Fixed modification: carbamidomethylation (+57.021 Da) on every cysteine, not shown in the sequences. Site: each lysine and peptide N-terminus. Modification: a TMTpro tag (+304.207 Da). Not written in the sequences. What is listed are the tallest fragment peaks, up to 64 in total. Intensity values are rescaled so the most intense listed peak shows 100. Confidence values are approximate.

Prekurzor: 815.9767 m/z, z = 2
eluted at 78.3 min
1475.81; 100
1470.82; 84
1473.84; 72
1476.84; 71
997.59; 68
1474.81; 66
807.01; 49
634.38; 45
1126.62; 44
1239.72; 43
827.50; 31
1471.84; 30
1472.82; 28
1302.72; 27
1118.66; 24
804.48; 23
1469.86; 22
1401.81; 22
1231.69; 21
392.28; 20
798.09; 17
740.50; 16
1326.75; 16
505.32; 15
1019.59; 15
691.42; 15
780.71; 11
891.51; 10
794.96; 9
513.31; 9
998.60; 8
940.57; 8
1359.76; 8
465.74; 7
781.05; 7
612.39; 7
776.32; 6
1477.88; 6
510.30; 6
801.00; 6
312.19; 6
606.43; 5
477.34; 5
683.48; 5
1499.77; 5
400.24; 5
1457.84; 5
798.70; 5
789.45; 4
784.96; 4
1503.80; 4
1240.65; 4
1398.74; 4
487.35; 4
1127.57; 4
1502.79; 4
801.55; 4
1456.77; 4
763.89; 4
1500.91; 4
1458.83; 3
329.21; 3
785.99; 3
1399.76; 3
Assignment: SLEGLSGAVLAGPR
Posterior probability: 99%
Molecular formula: C65[13C]7H124N18[15N]2O22 | Theoretical neutral mass: 1629.9375 Da | Error: +0.8 ppm | Intensity explained: 46% | Protein: L-allo-threonine aldolase (KY5_4475c, A0A291QDF4) | Residues: 238-251 | Protein's organism: Streptomyces formicae | Order not fixed by the main ion series: none
Peak annotations:
1475.81; 100 = ?
1470.82; 84 = ?
1473.84; 72 = ?
1476.84; 71 = ?
997.59; 68 = y11
1474.81; 66 = ?
807.01; 49 = parent-H2O^2+
634.38; 45 = b3
1126.62; 44 = y12
1239.72; 43 = y13
827.50; 31 = y9
1471.84; 30 = ?
1472.82; 28 = ?
1302.72; 27 = b11
1118.66; 24 = b9
804.48; 23 = b5
1469.86; 22 = ?
1401.81; 22 = ?
1231.69; 21 = b10
392.28; 20 = b1
798.09; 17 = ?
740.50; 16 = y8
1326.75; 16 = ?
505.32; 15 = b2
1019.59; 15 = b8
691.42; 15 = b4
780.71; 11 = ?
891.51; 10 = b6
794.96; 9 = ?
513.31; 9 = y5
998.60; 8 = y11 isotope
940.57; 8 = y10
1359.76; 8 = b12
465.74; 7 = ?
781.05; 7 = ?
612.39; 7 = y6
776.32; 6 = ?
1477.88; 6 = ?
510.30; 6 = ?
801.00; 6 = ?
312.19; 6 = y3-NH3
606.43; 5 = a3
477.34; 5 = a2
683.48; 5 = y7
1499.77; 5 = ?
400.24; 5 = y4
1457.84; 5 = ?
798.70; 5 = ?
789.45; 4 = ?
784.96; 4 = ?
1503.80; 4 = ?
1240.65; 4 = y13 isotope
1398.74; 4 = ?
487.35; 4 = b2-H2O
1127.57; 4 = y12 isotope
1502.79; 4 = ?
801.55; 4 = ?
1456.77; 4 = b13
763.89; 4 = ?
1500.91; 4 = ?
1458.83; 3 = ?
329.21; 3 = y3
785.99; 3 = ?
1399.76; 3 = ?

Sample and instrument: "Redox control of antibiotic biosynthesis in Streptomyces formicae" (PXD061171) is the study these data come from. The sample was taken from Streptomyces formicae. The sample: material: whole-cell biomass; medium: SFM agar; time: 5 days growth. The sample was digested using trypsin. Recorded with CID fragmentation (instrument: Orbitrap Eclipse). Fragments were measured at unit resolution, so match them within 0.5 m/z.